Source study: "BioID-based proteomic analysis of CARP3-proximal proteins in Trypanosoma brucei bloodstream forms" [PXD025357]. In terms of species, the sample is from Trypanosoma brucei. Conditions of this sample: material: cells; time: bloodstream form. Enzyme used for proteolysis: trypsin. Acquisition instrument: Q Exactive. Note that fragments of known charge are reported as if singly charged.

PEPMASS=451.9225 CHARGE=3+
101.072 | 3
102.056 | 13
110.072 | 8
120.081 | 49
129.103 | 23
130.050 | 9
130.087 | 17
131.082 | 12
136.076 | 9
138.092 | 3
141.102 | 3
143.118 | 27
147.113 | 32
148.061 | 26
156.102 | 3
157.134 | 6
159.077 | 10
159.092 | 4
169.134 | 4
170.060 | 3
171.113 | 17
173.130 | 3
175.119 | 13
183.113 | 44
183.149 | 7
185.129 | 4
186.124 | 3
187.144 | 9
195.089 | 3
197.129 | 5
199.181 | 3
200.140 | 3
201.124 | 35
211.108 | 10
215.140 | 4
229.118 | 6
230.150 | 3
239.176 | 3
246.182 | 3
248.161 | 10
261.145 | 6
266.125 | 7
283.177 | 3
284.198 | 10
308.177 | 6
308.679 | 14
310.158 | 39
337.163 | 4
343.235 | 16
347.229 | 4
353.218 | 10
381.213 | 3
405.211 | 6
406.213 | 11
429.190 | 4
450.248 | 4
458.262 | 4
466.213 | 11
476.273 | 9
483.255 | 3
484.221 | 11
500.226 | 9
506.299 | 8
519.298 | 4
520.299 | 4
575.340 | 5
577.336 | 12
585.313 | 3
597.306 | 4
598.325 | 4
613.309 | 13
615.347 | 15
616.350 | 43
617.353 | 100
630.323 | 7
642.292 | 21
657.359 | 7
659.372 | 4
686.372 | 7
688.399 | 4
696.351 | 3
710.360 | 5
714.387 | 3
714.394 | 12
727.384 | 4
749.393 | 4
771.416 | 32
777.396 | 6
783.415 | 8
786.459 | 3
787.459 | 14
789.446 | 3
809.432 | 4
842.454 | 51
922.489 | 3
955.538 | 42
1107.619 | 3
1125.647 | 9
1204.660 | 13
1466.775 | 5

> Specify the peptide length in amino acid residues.
The peptide has 13 residues.

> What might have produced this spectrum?
EVGLLAGHAYPVK
Estimated probability: 0.99

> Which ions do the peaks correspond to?
842.454 [y_8], 955.538 [y_9], 201.124 [a_2], 771.416 [y_7], 147.113 [y_1], 129.103 [y_1-H2O], 130.087 [y_1-NH3], 343.235 [y_3], 102.056 [a_1], 714.394 [y_6], 577.336 [y_5], 284.198 [GLL internal], 211.108 [b_2-H2O], 1125.647 [y_11], 136.076 [imm. Y], 506.299 [y_4], 110.072 [imm. H], 266.125 [AGH internal], 229.118 [b_2], 337.163 [AGHA internal], 429.190 [GHAY internal], 381.213 [b_4-H2O], 246.182 [y_2]

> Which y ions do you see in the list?
y1, y2, y3, y4, y5, y6, y7, y8, y9 and y11.

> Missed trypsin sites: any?
No site was missed.